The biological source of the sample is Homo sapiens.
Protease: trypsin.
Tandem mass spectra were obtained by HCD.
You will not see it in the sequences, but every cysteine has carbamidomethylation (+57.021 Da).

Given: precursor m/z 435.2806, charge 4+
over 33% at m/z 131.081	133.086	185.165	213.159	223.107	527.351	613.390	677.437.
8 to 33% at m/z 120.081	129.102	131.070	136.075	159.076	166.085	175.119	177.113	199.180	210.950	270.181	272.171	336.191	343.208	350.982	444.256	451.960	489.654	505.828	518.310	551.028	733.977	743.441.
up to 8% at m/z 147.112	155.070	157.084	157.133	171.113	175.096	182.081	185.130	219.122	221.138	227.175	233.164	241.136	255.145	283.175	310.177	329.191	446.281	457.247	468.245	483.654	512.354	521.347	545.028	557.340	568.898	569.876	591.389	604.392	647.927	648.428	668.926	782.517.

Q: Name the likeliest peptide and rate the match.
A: SALLKSKLRALLTAPR, 99%

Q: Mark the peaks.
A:
- a2, 131.08
- int. AL-CO, 157.13
- b2, 159.08
- y1, 175.12
- int. AL, 185.13
- int. LL-CO, 199.18
- int. LL, 227.18
- y2-NH3, 255.15
- y2, 272.17
- y3, 343.21
- y4, 444.26
- y12^3+, 451.96
- b14^3+, 489.65
- y9^2+, 505.83
- y14^3+, 527.35
- y15^3+, 551.03
- y5, 557.34
- y10^2+, 569.88
- b11^2+, 591.39
- y11^2+, 613.39
- b12^2+, 647.93
- b12^2+ iso1, 648.43
- y12-NH3^2+, 668.93
- y12^2+, 677.44
- b14^2+, 733.98

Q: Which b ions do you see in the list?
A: b2, b11, b12 and b14.

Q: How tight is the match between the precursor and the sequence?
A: Referenced to the computed m/z of 435.2820, the error is -3.2 ppm.

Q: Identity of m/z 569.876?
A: Peak at m/z 569.876, assigned y10^2+: the last 10 residues (KLRALLTAPR), charge 2+.

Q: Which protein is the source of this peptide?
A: Natriuretic peptides A (NPPA, P01160), residues 108 to 123.